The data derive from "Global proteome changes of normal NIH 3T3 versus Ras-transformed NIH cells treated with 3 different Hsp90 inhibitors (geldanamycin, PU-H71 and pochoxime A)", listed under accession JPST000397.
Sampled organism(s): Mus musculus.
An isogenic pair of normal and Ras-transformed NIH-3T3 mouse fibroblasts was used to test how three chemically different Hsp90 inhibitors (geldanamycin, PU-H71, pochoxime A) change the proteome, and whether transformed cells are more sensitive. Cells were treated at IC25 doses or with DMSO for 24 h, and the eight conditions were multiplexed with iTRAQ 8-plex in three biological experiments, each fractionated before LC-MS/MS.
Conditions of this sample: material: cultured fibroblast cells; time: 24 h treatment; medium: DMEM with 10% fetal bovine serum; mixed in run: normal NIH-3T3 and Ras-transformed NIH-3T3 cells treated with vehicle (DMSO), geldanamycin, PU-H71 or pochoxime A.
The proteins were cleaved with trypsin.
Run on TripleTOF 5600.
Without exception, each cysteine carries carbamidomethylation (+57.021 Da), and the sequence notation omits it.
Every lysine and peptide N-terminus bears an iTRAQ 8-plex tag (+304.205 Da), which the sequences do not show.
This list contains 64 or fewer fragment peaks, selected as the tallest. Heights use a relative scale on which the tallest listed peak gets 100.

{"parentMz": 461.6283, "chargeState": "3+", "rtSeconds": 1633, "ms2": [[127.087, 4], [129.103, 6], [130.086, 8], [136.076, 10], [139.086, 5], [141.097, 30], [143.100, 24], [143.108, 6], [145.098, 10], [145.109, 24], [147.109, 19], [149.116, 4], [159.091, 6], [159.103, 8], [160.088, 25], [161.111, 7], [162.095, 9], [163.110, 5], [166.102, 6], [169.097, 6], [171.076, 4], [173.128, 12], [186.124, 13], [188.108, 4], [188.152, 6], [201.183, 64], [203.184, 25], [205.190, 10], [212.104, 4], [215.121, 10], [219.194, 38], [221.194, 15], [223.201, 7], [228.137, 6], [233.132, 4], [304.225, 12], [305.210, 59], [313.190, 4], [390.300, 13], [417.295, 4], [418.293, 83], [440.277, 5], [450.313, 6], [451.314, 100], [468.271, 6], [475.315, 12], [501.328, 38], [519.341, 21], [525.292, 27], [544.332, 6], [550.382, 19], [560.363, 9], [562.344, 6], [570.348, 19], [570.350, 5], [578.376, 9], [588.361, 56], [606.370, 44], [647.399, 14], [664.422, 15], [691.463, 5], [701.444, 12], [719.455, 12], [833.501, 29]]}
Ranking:
1. LTSLNVK, probability 99%
Calculated mass: 1381.8754 Da
Precursor mass error: -8.9 ppm
Intensity explained: 48%
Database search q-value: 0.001
Neutral mass: 1381.863 Da
Order not fixed by the main ion series: none
Annotated peaks: 305.21 -> intact tag, 390.30 -> a1, 418.29 -> b1, 451.31 -> y1, 501.33 -> b2-18, 519.34 -> b2, 550.38 -> y2, 578.38 -> a3, 588.36 -> b3-18, 606.37 -> b3, 647.40 -> y3-17, 664.42 -> y3, 691.46 -> a4, 701.44 -> b4-18, 719.46 -> b4, 833.50 -> b5